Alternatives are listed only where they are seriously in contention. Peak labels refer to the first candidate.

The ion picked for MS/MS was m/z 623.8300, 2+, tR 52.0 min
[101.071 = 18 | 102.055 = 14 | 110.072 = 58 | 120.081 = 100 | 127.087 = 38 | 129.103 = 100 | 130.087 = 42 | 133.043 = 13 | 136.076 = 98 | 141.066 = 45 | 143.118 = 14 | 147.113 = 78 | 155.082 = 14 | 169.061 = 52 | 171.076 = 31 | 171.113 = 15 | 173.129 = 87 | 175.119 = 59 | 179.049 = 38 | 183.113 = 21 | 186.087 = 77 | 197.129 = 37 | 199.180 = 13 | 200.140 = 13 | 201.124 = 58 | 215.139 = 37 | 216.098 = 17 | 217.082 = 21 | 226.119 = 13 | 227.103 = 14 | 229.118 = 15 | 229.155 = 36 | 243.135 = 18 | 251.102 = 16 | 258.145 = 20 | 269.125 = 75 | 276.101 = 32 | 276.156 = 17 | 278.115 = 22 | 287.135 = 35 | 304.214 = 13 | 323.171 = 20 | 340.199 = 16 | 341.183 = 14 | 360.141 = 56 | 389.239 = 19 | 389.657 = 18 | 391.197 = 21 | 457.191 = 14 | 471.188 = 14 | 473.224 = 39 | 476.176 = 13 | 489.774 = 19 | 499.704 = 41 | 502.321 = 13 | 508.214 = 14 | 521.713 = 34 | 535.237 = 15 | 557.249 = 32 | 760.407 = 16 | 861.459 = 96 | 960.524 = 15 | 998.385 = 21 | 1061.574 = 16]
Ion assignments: {"147.113": "y1 +K", "276.156": "y2 +E", "389.239": "y3 +L", "502.321": "y4 +I", "760.407": "y6 +EE", "861.459": "y7 +T", "960.524": "y8 +V", "1061.574": "y9 +T", "186.087": "b2 +AN", "287.135": "b3 +T", "129.103": "y1-H2O", "130.087": "y1-NH3", "258.145": "y2-H2O", "169.061": "b2-NH3", "269.125": "b3-H2O", "360.141": "internal TEE", "473.224": "internal TEEI", "102.055": "imm. E"}
Proposed peptides: {"ANTVTEEILEK": 0.99}
Mods: none
Elemental formula: C53H91N13O21
Error: +0.2 ppm
Explained intensity: 37%
Cleavages seen: 8 of 10
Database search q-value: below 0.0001
Source protein: Heterogeneous nuclear ribonucleoprotein Q (SYNCRIP, O60506)
Protein positions: 346-356
Organism: Homo sapiens
Observed mass: 1245.645 Da
Specificity: one end was not made by the enzyme

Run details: Organism(s): Homo sapiens. Experimental condition: material: brain microvessels; extract: tryptic peptides (FASP). Enzyme used for proteolysis: trypsin. MS2 spectra: HCD, acquired on Q Exactive HF.